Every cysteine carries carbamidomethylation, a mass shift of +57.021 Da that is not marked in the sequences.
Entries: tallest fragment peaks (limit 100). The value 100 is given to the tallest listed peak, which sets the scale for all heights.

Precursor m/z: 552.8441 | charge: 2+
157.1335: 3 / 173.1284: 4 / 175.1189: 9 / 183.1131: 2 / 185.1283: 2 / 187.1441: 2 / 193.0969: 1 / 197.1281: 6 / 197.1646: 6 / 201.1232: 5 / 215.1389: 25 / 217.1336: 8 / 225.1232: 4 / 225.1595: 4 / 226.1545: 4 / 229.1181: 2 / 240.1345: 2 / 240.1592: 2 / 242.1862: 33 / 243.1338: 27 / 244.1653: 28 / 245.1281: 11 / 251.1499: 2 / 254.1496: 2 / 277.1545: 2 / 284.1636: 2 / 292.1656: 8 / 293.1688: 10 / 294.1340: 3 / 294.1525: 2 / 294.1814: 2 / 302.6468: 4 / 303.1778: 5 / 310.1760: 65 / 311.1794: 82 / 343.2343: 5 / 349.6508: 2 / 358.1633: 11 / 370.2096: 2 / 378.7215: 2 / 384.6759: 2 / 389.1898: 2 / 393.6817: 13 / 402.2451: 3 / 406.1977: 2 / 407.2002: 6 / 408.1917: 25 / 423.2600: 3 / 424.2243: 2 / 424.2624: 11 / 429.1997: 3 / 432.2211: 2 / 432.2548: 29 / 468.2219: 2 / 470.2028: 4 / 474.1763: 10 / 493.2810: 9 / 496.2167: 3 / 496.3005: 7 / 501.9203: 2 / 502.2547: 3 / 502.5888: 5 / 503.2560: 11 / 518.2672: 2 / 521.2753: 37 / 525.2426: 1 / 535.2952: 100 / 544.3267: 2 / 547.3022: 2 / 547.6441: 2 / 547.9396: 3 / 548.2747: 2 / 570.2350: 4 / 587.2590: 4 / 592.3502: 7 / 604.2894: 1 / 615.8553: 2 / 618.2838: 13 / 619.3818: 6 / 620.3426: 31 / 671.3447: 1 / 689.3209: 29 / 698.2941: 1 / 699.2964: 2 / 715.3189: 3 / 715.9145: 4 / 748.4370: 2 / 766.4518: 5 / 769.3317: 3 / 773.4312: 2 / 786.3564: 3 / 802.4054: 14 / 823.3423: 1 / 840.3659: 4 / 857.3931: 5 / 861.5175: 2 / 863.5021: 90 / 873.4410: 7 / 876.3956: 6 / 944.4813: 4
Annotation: 225.1595: b2-NH3, 226.1545: y2-H2O, 242.1862: b2, 244.1653: y2, 343.2343: y3, 408.1917: int. PFY, 424.2243: int. FYL, 432.2548: y7(2+), 496.3005: y8(2+), 521.2753: int. PFYL, 544.3267: parent-NH3(2+), 619.3818: y5, 620.3426: int. PFYLV, 766.4518: y6, 861.5175: b7, 863.5021: y7
Match: LKPFYLVPK (0.98)
Mods: none
Formula: C57H89N11O11
Matched intensity: 32%
Cleavages seen: 6 of 8
Protein match: Cyclic GMP-AMP synthase (CGAS, Q8N884)
Position in protein: 354-362
Measured neutral mass: 1103.674 Da
Order not fixed by the main ion series: Y5-L6, P8-K9

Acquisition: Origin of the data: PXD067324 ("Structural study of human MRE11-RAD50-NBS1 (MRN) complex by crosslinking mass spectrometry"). Sample from Homo sapiens. Conditions of this sample: material: purified recombinant MRN complex with ATM and DNA; strain: Expi293F (expression host); treatment: BS3 crosslinking with 80 bp dsDNA, ATP and ATM; extract: in-gel trypsin digest. The digesting enzyme was trypsin. Note that the instrument was Orbitrap Exploris 480. Fragment m/z values are singly charged equivalents where a charge could be assigned, and as recorded otherwise.